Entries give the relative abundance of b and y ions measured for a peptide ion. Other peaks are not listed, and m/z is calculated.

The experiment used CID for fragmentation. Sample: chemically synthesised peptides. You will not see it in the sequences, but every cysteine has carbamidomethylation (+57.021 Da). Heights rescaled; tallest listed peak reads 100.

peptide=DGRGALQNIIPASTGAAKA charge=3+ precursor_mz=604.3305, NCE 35
387.211 38 y9++
406.704 5 b8++
417.246 1 y5+
443.753 11 y10++
463.246 48 b9++
518.293 1 y6+
519.788 90 b10++
557.317 3 y12++
568.315 3 b11++
647.349 1 b13++
676.362 2 y8+
697.873 1 b14++
698.358 3 b7+
761.902 3 b16++
773.415 100 y9+
797.421 26 b17++
812.401 4 b8+
861.468 6 b18++
886.499 16 y10+
925.485 14 b9+
1038.569 14 b10+

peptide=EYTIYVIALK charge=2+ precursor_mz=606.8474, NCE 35
260.197 3 y2+
293.113 3 b2+
331.234 14 y3+
394.161 2 b3+
444.318 31 y4+
460.794 25 y8++
507.245 4 b4+
542.326 2 y9++
543.386 32 y5+
706.450 100 y6+
769.377 2 b6+
819.534 10 y7+
882.461 2 b7+
920.582 17 y8+
953.498 2 b8+
1066.582 2 b9+

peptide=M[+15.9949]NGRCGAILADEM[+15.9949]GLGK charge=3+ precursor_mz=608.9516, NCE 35
187.624 1 y4++
204.134 16 y2+
261.141 5 y5++
262.086 2 b2+
317.218 2 y3+
318.123 2 b5++
374.240 13 y4+
382.152 7 b7++
383.176 5 y7++
418.695 10 y8++
438.694 68 b8++
475.208 39 b4+
495.236 100 b9++
521.275 11 y5+
530.755 71 b10++
531.779 20 y10++
567.297 3 y11++
588.268 27 b11++
650.318 13 y6+
652.790 8 b12++
675.823 2 y13++
726.307 19 b13++
754.818 10 b14++
763.297 11 b7+
765.345 64 y7+
782.385 5 y15++
811.360 98 b15++
836.382 84 y8+
839.871 29 b16++
876.381 27 b8+
949.466 30 y9+
989.466 5 b9+
1060.503 2 b10+
1062.550 3 y10+

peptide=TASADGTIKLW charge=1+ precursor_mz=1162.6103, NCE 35
446.188 11 b5+
559.360 5 y4+
604.257 3 b7+
717.341 20 b8+
832.456 3 y7+
845.436 8 b9+
903.493 2 y8+
958.520 100 b10+
990.525 5 y9+

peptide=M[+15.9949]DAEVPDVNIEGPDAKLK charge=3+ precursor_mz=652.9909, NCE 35
263.070 11 b2+
334.107 12 b3+
336.208 1 y6++
364.719 2 y7++
429.240 2 y8++
459.329 4 y4+
463.149 11 b4+
485.782 3 y9++
542.803 4 y10++
562.218 15 b5+
574.356 2 y5+
592.338 9 y11++
671.409 3 y6+
698.378 100 y13++
728.430 13 y7+
747.912 51 y14++
774.297 3 b7+
812.433 61 y15++
847.952 47 y16++
849.388 16 b16++
857.473 12 y8+
873.366 3 b8+
905.930 13 b17++
970.557 3 y9+
987.409 5 b9+
1084.600 2 y10+

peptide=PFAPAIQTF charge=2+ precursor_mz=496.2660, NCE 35
166.086 7 y1+
245.128 2 b2+
267.134 10 y2+
316.166 18 b3+
395.193 57 y3+
413.218 15 b4+
484.255 4 b5+
508.277 1 y4+
597.340 100 b6+
676.366 29 y6+
725.398 15 b7+
826.446 11 b8+

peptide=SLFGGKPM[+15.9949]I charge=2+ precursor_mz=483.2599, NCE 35
201.123 37 b2+
279.137 18 y2+
295.668 3 b6++
348.192 16 b3+
376.190 5 y3+
383.202 96 y7++
405.213 8 b4+
417.713 44 b8++
439.744 6 y8++
462.235 3 b5+
504.285 2 y4+
561.307 11 y5+
590.330 4 b6+
618.328 44 y6+
687.382 11 b7+
765.396 100 y7+
834.418 27 b8+

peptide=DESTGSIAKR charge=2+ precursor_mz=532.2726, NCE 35
175.119 17 y1+
245.077 27 b2+
287.687 12 y5++
303.214 7 y2+
316.198 6 y6++
332.109 6 b3+
366.722 16 y7++
374.251 24 y3+
410.238 100 y8++
445.217 4 b9++
474.759 84 y9++
487.335 15 y4+
490.178 4 b5+
574.367 17 y5+
631.389 47 y6+
732.436 27 y7+
761.331 3 b8+
819.468 35 y8+